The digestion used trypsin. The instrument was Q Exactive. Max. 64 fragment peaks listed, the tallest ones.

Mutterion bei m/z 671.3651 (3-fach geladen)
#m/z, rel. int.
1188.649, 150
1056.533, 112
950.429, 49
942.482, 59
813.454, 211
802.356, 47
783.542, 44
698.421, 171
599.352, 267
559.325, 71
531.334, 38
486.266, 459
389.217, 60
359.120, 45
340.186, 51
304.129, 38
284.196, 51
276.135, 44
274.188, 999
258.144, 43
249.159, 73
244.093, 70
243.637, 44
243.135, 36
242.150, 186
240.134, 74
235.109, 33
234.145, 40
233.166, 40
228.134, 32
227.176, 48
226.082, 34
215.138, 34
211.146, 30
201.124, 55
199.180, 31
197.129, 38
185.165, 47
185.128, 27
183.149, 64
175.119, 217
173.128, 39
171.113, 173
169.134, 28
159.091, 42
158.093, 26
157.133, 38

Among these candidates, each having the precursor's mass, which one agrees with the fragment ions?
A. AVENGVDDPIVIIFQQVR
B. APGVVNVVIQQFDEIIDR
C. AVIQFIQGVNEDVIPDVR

AVIQFIQGVNEDVIPDVR, labeled C. The number of matched b and y ions is 3 for A, 1 for B and 13 for C.

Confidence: high
Labelled peaks: 158.093 -> y1-NH3, 171.113 -> b2, 175.119 -> y1, 183.149 -> int(IP-CO), 211.146 -> int(IP), 226.082 -> int(NE-H2O), 242.150 -> int(IQ), 243.637 -> y4++, 244.093 -> int(NE), 274.188 -> y2, 276.135 -> int(QF), 284.196 -> b3, 359.120 -> int(NED), 389.217 -> y3, 486.266 -> y4, 559.325 -> b5, 599.352 -> y5, 698.421 -> y6, 813.454 -> y7, 942.482 -> y8, 1056.533 -> y9